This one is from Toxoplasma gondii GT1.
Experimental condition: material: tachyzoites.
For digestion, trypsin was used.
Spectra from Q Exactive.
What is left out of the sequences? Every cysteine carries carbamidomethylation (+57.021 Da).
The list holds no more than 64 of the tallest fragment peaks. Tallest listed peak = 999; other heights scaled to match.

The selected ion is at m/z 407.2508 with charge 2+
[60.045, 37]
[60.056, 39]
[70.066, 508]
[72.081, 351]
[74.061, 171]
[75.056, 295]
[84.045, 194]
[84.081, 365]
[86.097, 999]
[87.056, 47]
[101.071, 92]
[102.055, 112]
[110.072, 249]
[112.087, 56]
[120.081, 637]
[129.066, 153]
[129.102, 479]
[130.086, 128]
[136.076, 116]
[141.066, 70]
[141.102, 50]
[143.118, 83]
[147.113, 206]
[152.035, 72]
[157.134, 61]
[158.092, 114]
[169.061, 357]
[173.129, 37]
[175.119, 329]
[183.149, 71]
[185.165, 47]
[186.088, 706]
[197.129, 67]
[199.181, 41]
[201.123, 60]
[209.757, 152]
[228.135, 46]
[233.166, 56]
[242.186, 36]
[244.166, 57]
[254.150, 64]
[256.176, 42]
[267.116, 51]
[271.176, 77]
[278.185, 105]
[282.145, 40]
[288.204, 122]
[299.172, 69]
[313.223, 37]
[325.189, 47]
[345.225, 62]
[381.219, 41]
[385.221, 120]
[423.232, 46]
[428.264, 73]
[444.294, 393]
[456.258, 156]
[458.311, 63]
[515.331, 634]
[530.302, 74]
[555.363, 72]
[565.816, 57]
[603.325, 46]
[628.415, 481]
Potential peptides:
  GQLAGVLR | 0.99
Elemental formula: C35H64N12O10
Calculated mass: 812.4868 Da
Source protein: Transmembrane protein (TGGT1_258870A, S7UYU8)
Position in protein: 384-391
Organism: Toxoplasma gondii
Fragment assignments: [(72.081, "imm(V)"), (84.045, "imm(Q-NH3)"), (86.097, "imm(L/I)"), (101.071, "imm(Q)"), (112.087, "imm(R-NH3)"), (129.066, "internal-AG"), (158.092, "a2"), (169.061, "b2-NH3"), (175.119, "y1"), (186.088, "b2"), (228.135, "internal-AGV"), (271.176, "a3"), (282.145, "b3-NH3"), (288.204, "y2"), (299.172, "b3"), (444.294, "y4"), (515.331, "y5"), (628.415, "y6")]